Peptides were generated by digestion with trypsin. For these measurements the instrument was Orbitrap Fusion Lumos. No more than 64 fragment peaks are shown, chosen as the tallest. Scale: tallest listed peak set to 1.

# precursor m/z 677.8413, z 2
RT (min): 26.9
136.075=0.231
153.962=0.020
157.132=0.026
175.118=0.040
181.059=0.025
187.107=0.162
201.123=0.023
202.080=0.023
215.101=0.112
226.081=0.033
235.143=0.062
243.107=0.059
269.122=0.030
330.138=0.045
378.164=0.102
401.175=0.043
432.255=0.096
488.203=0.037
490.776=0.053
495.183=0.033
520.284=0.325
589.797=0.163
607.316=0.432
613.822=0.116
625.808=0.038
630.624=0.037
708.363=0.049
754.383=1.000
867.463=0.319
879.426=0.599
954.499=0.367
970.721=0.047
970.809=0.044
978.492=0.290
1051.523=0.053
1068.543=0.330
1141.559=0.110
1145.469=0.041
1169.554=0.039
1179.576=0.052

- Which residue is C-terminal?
  It is arginine (R).

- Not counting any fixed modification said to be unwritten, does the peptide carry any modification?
  No reportable modification.

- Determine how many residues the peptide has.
  Its length is 12 residues.

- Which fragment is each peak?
  175.118: y1
520.284: y4
607.316: y5
754.383: y6
867.463: y7
954.499: y8
1068.543: y9
401.175: b4
488.203: b5
1051.523: y9-NH3
1179.576: y10-NH3
589.797: y10-H2O²⁺
269.122: b3-H2O
201.123: SI internal
202.080: NS internal
243.107: QN internal
330.138: SQN internal

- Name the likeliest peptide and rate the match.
  1. ASQNSIFSPTFR	confident
Likely co-fragmented peptide: DVYVGNFESGLR [z=2] - b2 215.101, b3 378.164, y4 432.255, y6 708.363, y8 879.426, y9 978.492, y10 1141.559